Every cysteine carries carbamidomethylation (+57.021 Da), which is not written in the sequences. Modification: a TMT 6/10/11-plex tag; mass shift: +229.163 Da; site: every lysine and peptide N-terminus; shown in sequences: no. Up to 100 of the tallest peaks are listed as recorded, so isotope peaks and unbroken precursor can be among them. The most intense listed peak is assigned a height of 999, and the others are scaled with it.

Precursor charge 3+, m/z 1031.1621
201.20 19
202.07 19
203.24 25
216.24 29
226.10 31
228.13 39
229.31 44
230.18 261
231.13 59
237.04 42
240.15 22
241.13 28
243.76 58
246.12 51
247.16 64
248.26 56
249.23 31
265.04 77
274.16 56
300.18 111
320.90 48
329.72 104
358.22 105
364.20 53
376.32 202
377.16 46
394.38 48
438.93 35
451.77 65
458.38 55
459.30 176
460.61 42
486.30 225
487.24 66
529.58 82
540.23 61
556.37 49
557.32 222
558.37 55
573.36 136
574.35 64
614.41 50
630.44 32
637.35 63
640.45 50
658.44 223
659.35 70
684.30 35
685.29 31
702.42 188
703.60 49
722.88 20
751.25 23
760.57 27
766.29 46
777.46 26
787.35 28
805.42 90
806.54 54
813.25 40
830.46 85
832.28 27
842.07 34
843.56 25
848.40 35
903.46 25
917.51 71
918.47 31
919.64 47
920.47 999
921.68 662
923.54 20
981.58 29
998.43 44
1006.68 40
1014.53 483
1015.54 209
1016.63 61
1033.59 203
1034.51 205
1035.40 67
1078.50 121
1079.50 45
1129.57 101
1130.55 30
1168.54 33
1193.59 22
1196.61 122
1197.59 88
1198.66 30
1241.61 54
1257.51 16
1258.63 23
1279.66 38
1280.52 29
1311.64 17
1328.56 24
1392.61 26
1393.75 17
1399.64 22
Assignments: b5++ at 329.72, b2 at 358.22, y1 at 376.32, y1 isotope at 377.16, a3 at 458.38, b3 at 486.30, b3 isotope at 487.24, b4 at 557.32, b4 isotope at 558.37, y3 at 637.35, b5 at 658.44, b5 isotope at 659.35, b6 at 805.42, b6 isotope at 806.54, b7-NH3 at 903.46, b7 at 920.47, y6 at 981.58, b8 at 1033.59, y7 at 1078.50, y7 isotope at 1079.50, y8 at 1193.59, b9 at 1196.61, b9 isotope at 1197.59, b10-H2O at 1279.66, b10-H2O isotope at 1280.52, y10 at 1392.61, y10 isotope at 1393.75
Shortlist:
1. GAQATFDIYTESWAQDPSQENM(+15.99)K: 0.99
Formula: C129[13C]8H205N31[15N]2O46S; Theoretical neutral mass: 3090.4646 Da; Matched intensity: 39%; Bond coverage: 14 of 22; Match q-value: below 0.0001; From protein: Bile salt-activated lipase (Cel, Q64285); Organism: Mus musculus; Residues the ladder does not order: G1-A2, T10-W13, A14-Q15, S18-E20, N21-M22

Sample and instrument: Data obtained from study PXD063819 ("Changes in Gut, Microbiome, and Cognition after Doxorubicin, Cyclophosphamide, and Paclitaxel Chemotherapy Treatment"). This sample is of Mus musculus origin. Digestion protease: trypsin. The spectra were recorded on Orbitrap Eclipse. Fragments were measured at unit resolution, so match them within 0.5 m/z.